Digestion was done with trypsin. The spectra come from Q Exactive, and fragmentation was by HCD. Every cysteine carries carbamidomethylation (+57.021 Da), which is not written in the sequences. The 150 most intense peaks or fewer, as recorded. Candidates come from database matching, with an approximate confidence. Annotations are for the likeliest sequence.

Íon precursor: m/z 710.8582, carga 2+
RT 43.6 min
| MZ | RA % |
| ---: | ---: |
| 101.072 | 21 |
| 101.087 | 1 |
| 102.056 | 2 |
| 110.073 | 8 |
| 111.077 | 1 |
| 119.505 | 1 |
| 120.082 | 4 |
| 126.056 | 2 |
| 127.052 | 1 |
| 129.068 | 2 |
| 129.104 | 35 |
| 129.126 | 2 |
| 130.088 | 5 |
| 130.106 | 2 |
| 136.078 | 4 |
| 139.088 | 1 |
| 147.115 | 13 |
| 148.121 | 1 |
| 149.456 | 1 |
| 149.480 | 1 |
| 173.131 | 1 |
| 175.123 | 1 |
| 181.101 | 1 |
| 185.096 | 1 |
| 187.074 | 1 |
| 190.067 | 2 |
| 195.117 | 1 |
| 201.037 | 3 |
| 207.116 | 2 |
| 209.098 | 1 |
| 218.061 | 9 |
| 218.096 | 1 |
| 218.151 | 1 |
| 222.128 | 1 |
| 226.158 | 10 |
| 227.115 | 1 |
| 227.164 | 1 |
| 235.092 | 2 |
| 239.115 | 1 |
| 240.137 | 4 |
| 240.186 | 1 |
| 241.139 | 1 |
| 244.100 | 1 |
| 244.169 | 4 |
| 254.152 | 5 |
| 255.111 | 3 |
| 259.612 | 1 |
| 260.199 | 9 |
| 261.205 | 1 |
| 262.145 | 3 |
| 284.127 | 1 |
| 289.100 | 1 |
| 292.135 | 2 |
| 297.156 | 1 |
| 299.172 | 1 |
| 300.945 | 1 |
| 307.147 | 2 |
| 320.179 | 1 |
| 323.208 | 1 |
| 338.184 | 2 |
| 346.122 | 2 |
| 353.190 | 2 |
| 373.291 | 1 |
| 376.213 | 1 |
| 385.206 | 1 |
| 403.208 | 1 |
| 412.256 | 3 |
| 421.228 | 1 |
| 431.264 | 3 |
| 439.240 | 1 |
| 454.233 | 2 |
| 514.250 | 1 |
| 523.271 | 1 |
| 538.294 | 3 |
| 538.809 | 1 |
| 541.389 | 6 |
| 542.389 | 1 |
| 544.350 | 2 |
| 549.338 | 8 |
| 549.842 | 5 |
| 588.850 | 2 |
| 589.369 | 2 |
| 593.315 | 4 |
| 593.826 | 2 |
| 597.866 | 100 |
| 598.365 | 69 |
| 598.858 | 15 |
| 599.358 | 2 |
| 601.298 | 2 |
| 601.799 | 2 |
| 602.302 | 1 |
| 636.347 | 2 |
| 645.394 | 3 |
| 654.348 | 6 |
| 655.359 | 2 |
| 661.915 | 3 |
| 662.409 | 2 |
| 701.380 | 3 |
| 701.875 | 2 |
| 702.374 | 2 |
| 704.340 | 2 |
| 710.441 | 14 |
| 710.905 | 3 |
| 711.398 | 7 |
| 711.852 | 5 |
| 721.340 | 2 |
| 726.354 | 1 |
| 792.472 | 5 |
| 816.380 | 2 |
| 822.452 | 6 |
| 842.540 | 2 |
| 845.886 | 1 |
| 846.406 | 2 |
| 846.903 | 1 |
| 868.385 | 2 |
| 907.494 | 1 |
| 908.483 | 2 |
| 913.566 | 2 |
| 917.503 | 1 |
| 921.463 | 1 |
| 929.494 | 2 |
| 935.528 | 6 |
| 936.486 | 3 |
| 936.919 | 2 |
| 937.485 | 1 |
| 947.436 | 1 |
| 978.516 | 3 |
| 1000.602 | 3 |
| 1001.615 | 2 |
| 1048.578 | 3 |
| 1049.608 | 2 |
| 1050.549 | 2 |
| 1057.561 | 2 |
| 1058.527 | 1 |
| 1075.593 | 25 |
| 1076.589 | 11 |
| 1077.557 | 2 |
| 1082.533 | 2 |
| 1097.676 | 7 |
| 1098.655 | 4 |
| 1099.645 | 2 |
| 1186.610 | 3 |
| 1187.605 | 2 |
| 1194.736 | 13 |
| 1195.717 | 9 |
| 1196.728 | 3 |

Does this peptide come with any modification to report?
No, nothing to report.

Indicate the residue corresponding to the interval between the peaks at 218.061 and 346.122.
The spacing comes out at 128.061. That corresponds to glutamine (Q), residue mass 128.059.

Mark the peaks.
y1 (147.115), y2 (260.199), y4 (431.264), y5 (544.350), y6 (645.394), y6++ (323.208), y7 (792.472), y9 (978.516), y10 (1075.593), y10++ (538.294), b2 (218.061), b3 (346.122), y1-H2O (129.104), y1-NH3 (130.088), y10-H2O (1057.561), y11-NH3 (1186.610), y11-H2O++ (593.315), a2 (190.067), imm(Q) (101.072), imm(E) (102.056), imm(F) (120.082), y1-H2O M+1 (130.106), y2 M+1 (261.205), y10 M+1 (1076.589), y11-NH3 M+1 (1187.605)

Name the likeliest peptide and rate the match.
GCQPGEFTLGNIK, near certain, 99%

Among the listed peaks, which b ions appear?
b2 and b3.